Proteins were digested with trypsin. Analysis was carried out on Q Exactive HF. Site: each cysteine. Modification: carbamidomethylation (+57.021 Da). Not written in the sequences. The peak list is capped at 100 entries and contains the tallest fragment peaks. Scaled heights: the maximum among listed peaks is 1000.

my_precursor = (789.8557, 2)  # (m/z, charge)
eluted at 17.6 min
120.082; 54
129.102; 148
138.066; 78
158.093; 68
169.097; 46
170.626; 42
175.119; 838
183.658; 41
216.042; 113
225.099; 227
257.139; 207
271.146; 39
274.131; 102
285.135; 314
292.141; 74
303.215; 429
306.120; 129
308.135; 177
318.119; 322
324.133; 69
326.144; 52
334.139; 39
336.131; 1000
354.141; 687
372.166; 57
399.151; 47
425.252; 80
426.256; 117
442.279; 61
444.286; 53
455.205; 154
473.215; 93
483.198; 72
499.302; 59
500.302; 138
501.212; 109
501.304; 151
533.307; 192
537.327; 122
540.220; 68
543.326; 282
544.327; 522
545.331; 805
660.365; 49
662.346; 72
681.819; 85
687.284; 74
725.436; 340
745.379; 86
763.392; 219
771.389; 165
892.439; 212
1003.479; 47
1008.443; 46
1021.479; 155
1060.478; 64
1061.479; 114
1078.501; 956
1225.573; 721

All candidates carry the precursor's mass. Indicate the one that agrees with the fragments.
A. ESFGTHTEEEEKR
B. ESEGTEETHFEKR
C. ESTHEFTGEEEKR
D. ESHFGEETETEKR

Choose D, ESHFGEETETEKR.

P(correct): 0.99
Fragment assignments: imm F = 120.082, y1-NH3 = 158.093, y1 = 175.119, int. SH = 225.099, int. HF-CO = 257.139, int. HF = 285.135, y2 = 303.215, a3 = 326.144, int. FGE = 334.139, b3-H2O = 336.131, b3 = 354.141, int. SHF = 372.166, a4 = 473.215, b4-H2O = 483.198, b4 = 501.212, y4 = 533.307, b5-H2O = 540.220, y5 = 662.346, y11++ = 681.819, b6 = 687.284, y6-H2O = 745.379, y6 = 763.392, y7 = 892.439, y8-H2O = 1003.479, y8 = 1021.479, y9-H2O = 1060.478, y9-NH3 = 1061.479, y9 = 1078.501, y10 = 1225.573